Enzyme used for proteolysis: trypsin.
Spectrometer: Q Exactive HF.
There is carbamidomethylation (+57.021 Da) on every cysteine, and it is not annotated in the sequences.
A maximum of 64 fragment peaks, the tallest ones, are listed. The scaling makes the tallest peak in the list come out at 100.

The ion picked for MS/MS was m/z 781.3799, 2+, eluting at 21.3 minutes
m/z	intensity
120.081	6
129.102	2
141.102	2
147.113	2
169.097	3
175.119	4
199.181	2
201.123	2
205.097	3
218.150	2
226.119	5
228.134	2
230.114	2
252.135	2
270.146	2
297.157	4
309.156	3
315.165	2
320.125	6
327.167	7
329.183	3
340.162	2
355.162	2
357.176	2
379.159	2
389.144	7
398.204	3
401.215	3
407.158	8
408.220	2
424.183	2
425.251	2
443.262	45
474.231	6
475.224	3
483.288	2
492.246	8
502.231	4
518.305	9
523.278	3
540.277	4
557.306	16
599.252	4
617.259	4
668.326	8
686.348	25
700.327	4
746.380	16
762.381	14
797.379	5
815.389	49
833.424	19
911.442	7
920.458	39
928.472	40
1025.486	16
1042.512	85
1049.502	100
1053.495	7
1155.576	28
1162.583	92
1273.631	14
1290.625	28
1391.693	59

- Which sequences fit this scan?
  1) FGDSINLEENPQAK - confident

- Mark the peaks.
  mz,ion
147.113,y1
218.150,y2
443.262,y4
557.306,y5
686.348,y6
815.389,y7
928.472,y8
1042.512,y9
205.097,b2
320.125,b3
407.158,b4
129.102,y1-H2O
201.123,y2-NH3
329.183,y3-NH3
425.251,y4-H2O
540.277,y5-NH3
797.379,y7-H2O
911.442,y8-NH3
1025.486,y9-NH3
389.144,b4-H2O
502.231,b5-H2O
617.259,b6-NH3
379.159,a4
226.119,int. PQ
228.134,int. IN
297.157,int. PQA
315.165,int. SIN
340.162,int. NPQ
357.176,int. NLE
120.081,Imm-F
Further peaks fit a co-eluting peptide: APTQLESSCINAIR, charge 2, m/z 780.40; its peaks: b2 169.097, y1 175.119, b3 270.146, b4 398.204, y8 920.458, y9 1049.502, y10 1162.583, y12 1391.693